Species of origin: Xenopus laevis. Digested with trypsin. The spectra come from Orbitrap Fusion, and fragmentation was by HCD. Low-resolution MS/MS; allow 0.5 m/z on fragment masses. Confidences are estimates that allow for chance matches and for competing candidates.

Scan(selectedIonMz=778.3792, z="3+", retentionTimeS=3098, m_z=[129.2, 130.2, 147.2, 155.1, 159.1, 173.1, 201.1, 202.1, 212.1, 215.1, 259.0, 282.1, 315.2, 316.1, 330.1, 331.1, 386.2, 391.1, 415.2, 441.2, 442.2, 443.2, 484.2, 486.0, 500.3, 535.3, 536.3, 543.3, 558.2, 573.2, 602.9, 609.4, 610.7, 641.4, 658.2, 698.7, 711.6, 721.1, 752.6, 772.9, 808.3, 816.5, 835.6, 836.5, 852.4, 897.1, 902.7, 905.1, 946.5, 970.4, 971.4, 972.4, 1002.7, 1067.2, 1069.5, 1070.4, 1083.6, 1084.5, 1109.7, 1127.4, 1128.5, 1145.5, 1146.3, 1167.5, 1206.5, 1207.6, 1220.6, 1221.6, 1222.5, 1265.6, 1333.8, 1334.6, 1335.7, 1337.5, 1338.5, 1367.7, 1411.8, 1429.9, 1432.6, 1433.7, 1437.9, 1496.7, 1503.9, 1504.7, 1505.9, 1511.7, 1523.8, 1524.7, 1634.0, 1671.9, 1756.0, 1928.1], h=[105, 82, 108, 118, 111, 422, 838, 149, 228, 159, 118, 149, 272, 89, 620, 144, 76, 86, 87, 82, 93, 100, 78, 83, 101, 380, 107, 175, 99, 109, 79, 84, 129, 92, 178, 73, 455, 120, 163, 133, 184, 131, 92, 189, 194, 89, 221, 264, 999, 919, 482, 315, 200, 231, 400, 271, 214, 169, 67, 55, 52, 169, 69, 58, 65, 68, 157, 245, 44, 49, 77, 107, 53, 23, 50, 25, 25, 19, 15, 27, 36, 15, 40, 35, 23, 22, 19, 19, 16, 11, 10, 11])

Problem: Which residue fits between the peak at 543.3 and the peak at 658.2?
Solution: A difference of 114.9 is observed; it matches aspartate (D), residue mass 115.0.

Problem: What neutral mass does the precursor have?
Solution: The expression (m/z − 1.00728) × 3 evaluates to 2332.116 Da.

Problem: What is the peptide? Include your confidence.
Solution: SNPNIHFSVMHPGWADTPAVR
Estimated probability: 99%

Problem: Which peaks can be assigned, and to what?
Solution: 946.5: b17++, 330.1: y6++, 711.6: y19+++, 173.1: y3++, 1069.5: y10, 535.3: y10++, 1070.4: y10 13C, 658.2: y6, 543.3: y5, 282.1: b3-NH3, 159.1: Imm-W, 442.2: y4, 641.4: y6-NH3 or y17+++, 1206.5: y11, 1127.4: b10, 1337.5: y12, 1523.8: y14, 1524.7: y14 13C

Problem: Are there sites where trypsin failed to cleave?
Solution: Zero missed sites.